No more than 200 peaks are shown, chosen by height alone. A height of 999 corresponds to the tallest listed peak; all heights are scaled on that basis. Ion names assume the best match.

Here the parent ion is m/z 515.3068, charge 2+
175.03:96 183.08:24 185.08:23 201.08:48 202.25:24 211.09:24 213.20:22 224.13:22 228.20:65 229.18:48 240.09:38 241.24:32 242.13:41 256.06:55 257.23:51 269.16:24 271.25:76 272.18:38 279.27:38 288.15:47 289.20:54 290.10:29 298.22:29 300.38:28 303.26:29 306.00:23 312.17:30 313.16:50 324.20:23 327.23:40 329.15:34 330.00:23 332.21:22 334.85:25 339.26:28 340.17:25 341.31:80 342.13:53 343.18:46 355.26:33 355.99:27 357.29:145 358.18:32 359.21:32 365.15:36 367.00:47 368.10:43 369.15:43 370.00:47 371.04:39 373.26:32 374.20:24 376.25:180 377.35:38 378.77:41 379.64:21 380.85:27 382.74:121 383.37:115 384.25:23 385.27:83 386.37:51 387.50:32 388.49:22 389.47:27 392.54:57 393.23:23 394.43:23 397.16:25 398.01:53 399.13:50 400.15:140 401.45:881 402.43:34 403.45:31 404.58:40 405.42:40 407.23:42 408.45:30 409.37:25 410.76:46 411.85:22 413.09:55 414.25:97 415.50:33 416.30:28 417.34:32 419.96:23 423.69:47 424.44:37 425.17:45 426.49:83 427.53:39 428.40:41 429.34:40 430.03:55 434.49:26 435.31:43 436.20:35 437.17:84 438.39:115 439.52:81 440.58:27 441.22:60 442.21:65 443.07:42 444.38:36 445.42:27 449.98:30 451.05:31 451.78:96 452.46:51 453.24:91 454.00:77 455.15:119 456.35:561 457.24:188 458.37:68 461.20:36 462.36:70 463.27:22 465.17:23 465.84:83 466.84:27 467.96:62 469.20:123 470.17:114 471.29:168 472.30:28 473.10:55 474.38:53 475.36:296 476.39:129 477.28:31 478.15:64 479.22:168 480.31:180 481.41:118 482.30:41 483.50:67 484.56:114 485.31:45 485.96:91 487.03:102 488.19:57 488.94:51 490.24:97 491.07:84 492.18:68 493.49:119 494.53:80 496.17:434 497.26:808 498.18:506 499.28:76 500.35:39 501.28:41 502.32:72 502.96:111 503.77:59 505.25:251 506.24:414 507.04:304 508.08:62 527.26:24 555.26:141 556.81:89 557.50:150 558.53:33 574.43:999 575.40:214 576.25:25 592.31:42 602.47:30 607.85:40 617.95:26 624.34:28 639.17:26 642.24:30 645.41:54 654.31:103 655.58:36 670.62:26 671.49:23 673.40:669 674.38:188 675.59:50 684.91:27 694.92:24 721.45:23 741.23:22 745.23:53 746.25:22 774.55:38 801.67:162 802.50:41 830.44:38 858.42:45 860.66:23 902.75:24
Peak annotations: 175.03 -> y1 | 289.20 -> y2 | 376.25 -> y3 | 475.36 -> y4 | 574.43 -> y5 | 673.40 -> y6 | 801.67 -> y7 | 401.45 -> y7^2 | 465.84 -> y8^2 | 357.29 -> b3 | 456.35 -> b4 | 339.26 -> b3-H2O | 438.39 -> b4-H2O | 506.24 -> p-H2O^2 | 377.35 -> y3+i | 457.24 -> b4+i | 476.39 -> y4+i | 575.40 -> y5+i | 674.38 -> y6+i | 802.50 -> y7+i
Best match: VEKVVVSNR
Certainty: 99%
Monoisotopic mass: 1028.5978 Da | Mass error: +1.2 ppm | Backbone bonds with an ion: 8 of 8 | Source protein: Heat shock protein HSP 90-alpha (Hsp90aa1, P07901) | Protein's organism: Mus musculus | Precursor neutral mass: 1028.599 Da | Residues whose order the peaks leave open: none

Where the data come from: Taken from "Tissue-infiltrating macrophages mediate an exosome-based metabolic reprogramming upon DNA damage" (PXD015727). The sample is from Mus musculus. Experimental condition: run type: fraction series; material: bone marrow-derived macrophage conditioned medium; medium: serum-free medium; time: 24 hours culture; extract: SDS-PAGE gel slices, in-gel trypsin digest. Digestion enzyme: trypsin. Instrument of acquisition: LTQ Orbitrap. Low-resolution MS/MS; allow 0.5 m/z on fragment masses.